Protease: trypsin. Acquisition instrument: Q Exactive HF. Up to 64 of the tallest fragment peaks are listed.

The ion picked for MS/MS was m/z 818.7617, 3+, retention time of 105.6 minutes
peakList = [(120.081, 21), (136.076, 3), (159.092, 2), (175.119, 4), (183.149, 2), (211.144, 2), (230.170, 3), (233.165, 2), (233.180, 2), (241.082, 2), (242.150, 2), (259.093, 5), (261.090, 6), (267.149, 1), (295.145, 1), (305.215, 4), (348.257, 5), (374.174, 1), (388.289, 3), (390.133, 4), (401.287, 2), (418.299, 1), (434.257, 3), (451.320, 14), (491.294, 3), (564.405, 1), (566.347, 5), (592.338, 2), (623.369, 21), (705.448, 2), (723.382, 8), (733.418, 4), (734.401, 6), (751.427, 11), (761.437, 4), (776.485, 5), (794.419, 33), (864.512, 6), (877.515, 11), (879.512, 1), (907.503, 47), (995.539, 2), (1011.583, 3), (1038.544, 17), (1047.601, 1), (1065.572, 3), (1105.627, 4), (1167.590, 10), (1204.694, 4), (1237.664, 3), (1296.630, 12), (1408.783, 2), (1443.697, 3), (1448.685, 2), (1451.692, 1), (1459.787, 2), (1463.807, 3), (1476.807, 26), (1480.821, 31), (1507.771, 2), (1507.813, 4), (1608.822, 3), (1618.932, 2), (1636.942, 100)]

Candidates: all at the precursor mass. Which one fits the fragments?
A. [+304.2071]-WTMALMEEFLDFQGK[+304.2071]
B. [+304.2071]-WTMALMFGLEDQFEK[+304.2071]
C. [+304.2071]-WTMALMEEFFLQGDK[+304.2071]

C fits best. A count of matched b and y ions gives 11 for A, 7 for B and 15 for C.

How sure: 99%
Interpreted peaks: 120.081 imm F; 159.092 imm W; 241.082 int(EE-18); 242.150 int(LQ); 259.093 int(EE); 261.090 int(ME); 267.149 int(FF-28); 295.145 int(FF); 305.215 whole tag; 374.174 int(LME); 390.133 int(MEE); 451.320 y1; 491.294 b1; 566.347 y2; 592.338 b2; 623.369 y3; 723.382 b3; 733.418 y4-18; 734.401 y4-17; 751.427 y4; 794.419 b4; 864.512 y5; 879.512 a5; 907.503 b5; 1011.583 y6; 1038.544 b6; 1167.590 b7; 1296.630 b8; 1443.697 b9